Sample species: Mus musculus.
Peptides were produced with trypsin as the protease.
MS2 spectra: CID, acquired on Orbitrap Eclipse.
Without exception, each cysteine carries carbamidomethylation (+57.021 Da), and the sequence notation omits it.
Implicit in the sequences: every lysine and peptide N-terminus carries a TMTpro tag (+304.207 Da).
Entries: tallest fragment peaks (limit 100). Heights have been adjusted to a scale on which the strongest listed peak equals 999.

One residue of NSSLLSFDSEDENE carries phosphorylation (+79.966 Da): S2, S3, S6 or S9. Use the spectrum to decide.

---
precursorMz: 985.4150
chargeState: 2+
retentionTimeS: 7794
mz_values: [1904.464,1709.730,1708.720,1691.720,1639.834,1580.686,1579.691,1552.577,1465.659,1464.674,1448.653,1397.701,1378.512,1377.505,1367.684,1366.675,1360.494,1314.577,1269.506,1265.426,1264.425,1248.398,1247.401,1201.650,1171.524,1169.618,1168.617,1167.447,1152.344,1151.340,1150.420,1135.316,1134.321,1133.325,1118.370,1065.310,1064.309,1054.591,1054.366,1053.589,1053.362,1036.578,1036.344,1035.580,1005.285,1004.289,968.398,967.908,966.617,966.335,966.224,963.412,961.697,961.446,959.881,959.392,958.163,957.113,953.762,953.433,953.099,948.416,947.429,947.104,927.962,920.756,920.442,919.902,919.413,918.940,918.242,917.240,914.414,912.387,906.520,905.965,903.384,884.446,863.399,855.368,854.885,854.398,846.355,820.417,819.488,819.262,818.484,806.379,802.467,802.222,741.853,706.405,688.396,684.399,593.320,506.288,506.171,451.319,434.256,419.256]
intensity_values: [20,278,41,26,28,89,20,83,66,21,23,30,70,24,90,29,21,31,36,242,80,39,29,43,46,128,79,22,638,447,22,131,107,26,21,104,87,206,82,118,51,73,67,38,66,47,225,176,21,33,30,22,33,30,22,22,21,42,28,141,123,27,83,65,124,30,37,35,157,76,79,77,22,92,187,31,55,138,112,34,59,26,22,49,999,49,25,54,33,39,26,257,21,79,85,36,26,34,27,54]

Site assignment: S9 (NSSLLSFDS(ph)EDENE). Fits S9, not S6: b6 at 906.520, b7 at 1053.589 and y8 at 1064.309. Localization to S9 is in line with b4 at 706.405, b5 at 819.488 and y9 at 1151.340; localization to S3 is not. Modification at S9 explains b4 at 706.405, b5 at 819.488 and y9 at 1151.340; modification at S2 does not.

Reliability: secure, 99%
Fragment ions: 506.171 (y4), 917.240 (y7), 1064.309 (y8), 1151.340 (y9), 1264.425 (y10), 1377.505 (y11), 419.256 (b1), 506.288 (b2), 593.320 (b3), 706.405 (b4), 819.488 (b5), 906.520 (b6), 1053.589 (b7), 1168.617 (b8), 1579.691 (b11), 1708.720 (b12), 819.262 (y7-H3PO4), 966.335 (y8-H3PO4), 1053.362 (y9-H3PO4), 1133.325 (y9-H2O), 1134.321 (y9-NH3), 1247.401 (y10-NH3), 688.396 (b4-H2O), 802.467 (b5-NH3), 1035.580 (b7-H2O), 1366.675 (b10-H3PO4), 918.242 (y7 13C), 1065.310 (y8 13C), 1135.316 (y9-NH3 13C), 1152.344 (y9 13C), 1248.398 (y10-NH3 13C)